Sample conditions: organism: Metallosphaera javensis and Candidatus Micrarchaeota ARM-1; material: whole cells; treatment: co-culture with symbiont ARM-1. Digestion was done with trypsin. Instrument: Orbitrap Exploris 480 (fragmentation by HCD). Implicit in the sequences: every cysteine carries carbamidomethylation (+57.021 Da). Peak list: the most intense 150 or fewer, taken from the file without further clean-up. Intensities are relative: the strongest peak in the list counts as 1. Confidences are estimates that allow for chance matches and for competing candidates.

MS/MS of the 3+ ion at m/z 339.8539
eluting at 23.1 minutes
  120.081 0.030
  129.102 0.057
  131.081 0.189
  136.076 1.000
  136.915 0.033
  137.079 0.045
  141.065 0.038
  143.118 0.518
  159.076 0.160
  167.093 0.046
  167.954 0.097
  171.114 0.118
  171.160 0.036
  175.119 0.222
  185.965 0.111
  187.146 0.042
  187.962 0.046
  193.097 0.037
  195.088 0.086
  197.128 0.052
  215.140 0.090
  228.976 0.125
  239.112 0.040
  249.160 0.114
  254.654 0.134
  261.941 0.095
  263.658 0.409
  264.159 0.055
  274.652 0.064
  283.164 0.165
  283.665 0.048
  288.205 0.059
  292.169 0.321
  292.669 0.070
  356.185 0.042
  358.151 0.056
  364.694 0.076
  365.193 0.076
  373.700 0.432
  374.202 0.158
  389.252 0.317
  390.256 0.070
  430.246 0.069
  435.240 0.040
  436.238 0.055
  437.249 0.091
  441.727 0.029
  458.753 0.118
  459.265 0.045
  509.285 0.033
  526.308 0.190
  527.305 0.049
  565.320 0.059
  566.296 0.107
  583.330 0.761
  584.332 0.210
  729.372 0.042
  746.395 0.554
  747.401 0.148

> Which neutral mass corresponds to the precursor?
Mass (neutral) 1016.540 Da, computed as (m/z − 1.00728) × 3.

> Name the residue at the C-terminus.
R, that is, arginine.

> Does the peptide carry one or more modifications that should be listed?
Negative.

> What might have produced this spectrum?
TGLYGHTIR (firm, 99%)

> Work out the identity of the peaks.
| m/z | ion |
|---|---|
| 136.076 | imm(Y) |
| 583.330 | y5 |
| 746.395 | y6 |
| 143.118 | internal GL-28 |
| 373.700 | y6^2 |
| 263.658 | y4^2 |
| 292.169 | y5^2 |
| 389.252 | y3 |
| 175.119 | y1 |
| 584.332 | y5 M+1 |
| 526.308 | y4 |
| 131.081 | a2 |
| 283.164 | y5-18^2 |
| 159.076 | b2 |
| 374.202 | y6^2 M+1 |
| 747.401 | y6 M+1 |
| 254.654 | y4-18^2 |
| 171.114 | internal GL |
| 458.753 | y8^2 |
| 215.140 | internal TI |
| 195.088 | internal GH |
| 364.694 | y6-18^2 |
| 292.669 | y5^2 M+1 |
| 390.256 | y3 M+1 |
| 430.246 | y7^2 |
| 565.320 | y5-18 |
| 288.205 | y2 |
| 358.151 | internal YGH |
| 264.159 | y4^2 M+1 |
| 197.128 | internal TI-18 |
| 283.665 | y5-18^2 M+1 |
| 167.093 | internal GH-28 |
| 137.079 | imm(Y) M+1 |
| 187.146 | internal TI-28 |
| 729.372 | y6-17 |
| 239.112 | internal HT |
| 141.065 | b2-18 |
| 509.285 | y4-17 |